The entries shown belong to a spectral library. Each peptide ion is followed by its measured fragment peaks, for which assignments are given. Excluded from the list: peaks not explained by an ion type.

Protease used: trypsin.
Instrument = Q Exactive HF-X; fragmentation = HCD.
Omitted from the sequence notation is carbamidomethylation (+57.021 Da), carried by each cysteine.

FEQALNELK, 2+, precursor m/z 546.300
120.083:1.00 "imm(F)", 249.127:0.47 "a2+", 129.104:0.27 "y1-H2O+", 147.115:0.26 "y1+", 277.122:0.22 "b2+", 815.475:0.22 "y7+", 687.414:0.21 "y6+", 798.452:0.18 "y7-NH3+", 101.073:0.15 "imm(Q)", 503.290:0.13 "y4+"
616.377:0.12 "y5+", 130.088:0.10 "y1-NH3+", 260.200:0.09 "y2+", 944.518:0.08 "y8+", 405.182:0.07 "b3+", 102.057:0.06 "imm(E)", 797.461:0.06 "y7-H2O+", 357.183:0.05 "LNE internal"
Match probability: 99%